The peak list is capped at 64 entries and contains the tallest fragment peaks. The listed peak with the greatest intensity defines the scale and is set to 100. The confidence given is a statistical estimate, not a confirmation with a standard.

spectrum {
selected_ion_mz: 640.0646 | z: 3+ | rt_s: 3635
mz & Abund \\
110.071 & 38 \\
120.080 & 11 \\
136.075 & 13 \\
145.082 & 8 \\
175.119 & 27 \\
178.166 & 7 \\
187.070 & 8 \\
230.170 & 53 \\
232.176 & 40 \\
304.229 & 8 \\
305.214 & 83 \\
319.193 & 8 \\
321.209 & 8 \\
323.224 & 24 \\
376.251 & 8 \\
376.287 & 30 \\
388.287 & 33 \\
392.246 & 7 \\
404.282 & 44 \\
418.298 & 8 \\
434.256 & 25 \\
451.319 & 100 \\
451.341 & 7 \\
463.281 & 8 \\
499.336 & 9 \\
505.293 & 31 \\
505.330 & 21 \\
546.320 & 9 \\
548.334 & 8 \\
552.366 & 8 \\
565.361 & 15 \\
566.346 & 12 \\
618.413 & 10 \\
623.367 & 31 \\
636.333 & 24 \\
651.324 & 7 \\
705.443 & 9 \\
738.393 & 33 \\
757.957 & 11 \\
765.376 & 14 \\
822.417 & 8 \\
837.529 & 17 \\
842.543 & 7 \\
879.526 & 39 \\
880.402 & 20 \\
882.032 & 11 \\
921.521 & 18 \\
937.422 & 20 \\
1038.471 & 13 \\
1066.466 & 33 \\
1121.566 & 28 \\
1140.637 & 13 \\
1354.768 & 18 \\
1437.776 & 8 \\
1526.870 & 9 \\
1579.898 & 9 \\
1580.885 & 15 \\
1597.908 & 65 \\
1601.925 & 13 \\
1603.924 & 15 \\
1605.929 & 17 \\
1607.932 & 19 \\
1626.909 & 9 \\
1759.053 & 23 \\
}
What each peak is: y1 (451.319), y2 (565.361), y3^2 (499.336), y8^2 (757.957), b1 (404.282), b2 (505.330), b3 (618.413), b4 (705.443), b6 (921.521), y2-17 (548.334), a1 (376.287), tag ion (305.214)
Suggested sequence: [+304.2071]-VTLSTDK[+304.2071]NK[+304.2071]
Confidence: almost certain
Modified residues: a TMTpro tag on the N-terminus, a TMTpro tag on K7 and a TMTpro tag on K9
Formula: C66[13C]21H151N15[15N]6O25
Monoisotopic mass: 1917.1717 Da
Precursor error: +0.2 ppm
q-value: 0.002
Residues the ladder does not order: T5-D6

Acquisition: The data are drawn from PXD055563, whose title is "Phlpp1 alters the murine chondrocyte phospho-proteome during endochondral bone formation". Species sampled: Mus musculus. The study asks whether the phosphatases Phlpp1 and Phlpp2 regulate endochondral ossification and how their loss changes chondrocyte signaling. Chondrocytes from wild type, Phlpp1-/-, Phlpp2-/- and Phlpp1/2 double knockout mice were profiled by TMTpro-multiplexed total and phospho-proteomics, alongside transcriptomics. Peptides were generated by digestion with trypsin. Measurements were performed with Orbitrap Fusion Lumos as the instrument.